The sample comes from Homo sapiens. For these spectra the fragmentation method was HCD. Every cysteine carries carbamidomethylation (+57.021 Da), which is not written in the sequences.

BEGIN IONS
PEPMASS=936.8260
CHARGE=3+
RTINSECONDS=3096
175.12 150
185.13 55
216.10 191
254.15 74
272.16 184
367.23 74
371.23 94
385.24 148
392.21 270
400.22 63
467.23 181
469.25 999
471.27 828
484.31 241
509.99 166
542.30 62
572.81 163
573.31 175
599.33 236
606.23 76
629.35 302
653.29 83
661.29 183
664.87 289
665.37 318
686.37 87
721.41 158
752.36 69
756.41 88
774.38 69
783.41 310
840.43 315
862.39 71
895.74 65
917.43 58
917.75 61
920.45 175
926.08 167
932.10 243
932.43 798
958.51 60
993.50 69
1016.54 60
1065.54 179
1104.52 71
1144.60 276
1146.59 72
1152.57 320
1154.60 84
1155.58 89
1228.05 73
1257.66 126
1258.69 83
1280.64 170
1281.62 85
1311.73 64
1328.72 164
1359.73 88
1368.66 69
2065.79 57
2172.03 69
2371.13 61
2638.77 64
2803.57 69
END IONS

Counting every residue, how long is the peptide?
The peptide has 29 residues.

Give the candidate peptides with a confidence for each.
LASLVSQGM[Oxidation]IQLALSGASQPGPSGAPAQR [0.99]

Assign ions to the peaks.
y1+ 175.12
b2+ 185.13
int SQ 216.10
b3-H2O+ 254.15
b3+ 272.16
b4-H2O+ 367.23
int ASLV 371.23
b4+ 385.24
y8++ 392.21
int PGPSGA 467.23
y10++ 469.25
y4+ 471.27
b5+ 484.31
y5+ 542.30
y6+ 599.33
y8+ 783.41
y9+ 840.43
y10-NH3+ 920.45
b10+ 1016.54
y11+ 1065.54
b11+ 1144.60
y12+ 1152.57
y14+ 1280.64
b13+ 1328.72

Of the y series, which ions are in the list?
y1, y4, y5, y6, y8, y9, y10, y11, y12 and y14.

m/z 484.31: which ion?
The ion at m/z 484.31 is b5+, corresponding to the first 5 residues (LASLV), charge 1+.